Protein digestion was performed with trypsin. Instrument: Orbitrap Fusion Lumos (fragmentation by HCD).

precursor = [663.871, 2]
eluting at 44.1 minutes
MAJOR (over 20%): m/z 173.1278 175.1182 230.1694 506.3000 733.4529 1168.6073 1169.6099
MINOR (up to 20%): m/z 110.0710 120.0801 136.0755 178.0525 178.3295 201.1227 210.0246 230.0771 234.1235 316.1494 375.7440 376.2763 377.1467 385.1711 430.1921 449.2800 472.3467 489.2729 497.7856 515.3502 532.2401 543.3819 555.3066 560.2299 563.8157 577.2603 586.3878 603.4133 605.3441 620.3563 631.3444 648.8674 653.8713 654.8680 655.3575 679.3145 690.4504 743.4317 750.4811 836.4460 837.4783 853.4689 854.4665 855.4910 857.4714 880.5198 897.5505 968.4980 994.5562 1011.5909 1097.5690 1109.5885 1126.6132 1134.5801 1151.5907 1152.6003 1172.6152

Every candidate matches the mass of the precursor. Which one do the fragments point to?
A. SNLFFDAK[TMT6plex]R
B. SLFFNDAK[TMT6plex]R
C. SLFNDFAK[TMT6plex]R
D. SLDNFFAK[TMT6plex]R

SLDNFFAK[TMT6plex]R, labeled D. b and y ions matched in the spectrum: 3 for A, 6 for B, 9 for C and 15 for D.

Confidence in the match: 0.99
Ion assignments:
506.3000 → y6²⁺
173.1278 → a2
230.1694 → tag ion
175.1182 → y1
733.4529 → y4-NH3
586.3878 → y3-NH3
563.8157 → y7²⁺
655.3575 → p-NH3²⁺
201.1227 → b2
1126.6132 → y7
316.1494 → b3
750.4811 → y4
120.0801 → immonium F
1109.5885 → y7-NH3
497.7856 → y6-NH3²⁺
1011.5909 → y6
880.5198 → y5-NH3
654.8680 → p-H2O²⁺
449.2800 → y5²⁺
515.3502 → y2-NH3
577.2603 → b5
620.3563 → y8²⁺
897.5505 → y5
994.5562 → y6-NH3
603.4133 → y3
230.0771 → int(DN)
377.1467 → int(DNF)
375.7440 → y4²⁺
430.1921 → b4
560.2299 → b5-NH3